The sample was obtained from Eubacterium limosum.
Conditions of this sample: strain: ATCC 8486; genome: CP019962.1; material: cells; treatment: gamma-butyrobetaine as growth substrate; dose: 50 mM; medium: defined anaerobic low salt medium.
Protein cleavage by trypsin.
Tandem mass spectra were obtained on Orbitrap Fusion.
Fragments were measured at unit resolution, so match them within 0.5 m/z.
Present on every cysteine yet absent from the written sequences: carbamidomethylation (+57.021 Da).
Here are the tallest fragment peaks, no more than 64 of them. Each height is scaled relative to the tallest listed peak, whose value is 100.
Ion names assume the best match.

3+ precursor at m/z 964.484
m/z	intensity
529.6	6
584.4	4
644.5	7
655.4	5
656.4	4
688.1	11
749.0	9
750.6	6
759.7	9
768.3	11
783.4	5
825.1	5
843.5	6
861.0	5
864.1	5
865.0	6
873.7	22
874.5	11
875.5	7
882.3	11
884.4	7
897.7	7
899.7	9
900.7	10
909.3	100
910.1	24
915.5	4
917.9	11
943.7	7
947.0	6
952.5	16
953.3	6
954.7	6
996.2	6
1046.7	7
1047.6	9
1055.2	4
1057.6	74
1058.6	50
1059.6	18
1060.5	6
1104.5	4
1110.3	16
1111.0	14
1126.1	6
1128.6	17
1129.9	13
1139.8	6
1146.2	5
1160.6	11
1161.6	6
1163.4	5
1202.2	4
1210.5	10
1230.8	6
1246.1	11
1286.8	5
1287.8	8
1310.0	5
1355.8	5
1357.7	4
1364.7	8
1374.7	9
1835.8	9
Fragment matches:
y9 1057.6
y10 +A 1128.6
y12 +GT 1286.8
y13 +A 1357.7
y14^2+ +C 759.7
y19^2+ 1055.2
b6 584.4
b7 +A 655.4
b9 +GA 783.4
b10 +T 884.4
b11 +Y 1047.6
b12 +I 1160.6
b14 +DV 1374.7
b14^2+ 688.1
b15^2+ +C 768.3
b18^2+ +AGT 882.3
b19^2+ +A 917.9
y14-18^2+ 750.6
y21-18^2+ 1110.3
b19-18^2+ 909.3
y24-17^2+ or y24-18^2+ 1246.1
y9 M+1 1058.6
b12 M+1 1161.6
Rank 1: AIAQAEAGATYIDVCAGTAPEIELESLK
Confidence: 0.90
Mods: only the fixed ones
Matched intensity: 54%
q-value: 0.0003
Protein: Methylcorrinoid:tetrahydrofolate methyltransferase (mtqA, P0DX08)
Protein positions: 31-58
Precursor neutral mass: 2890.430 Da
Order not fixed by the main ion series: A1-E6, G8-A9, D13-V14, G17-T18, P20-K28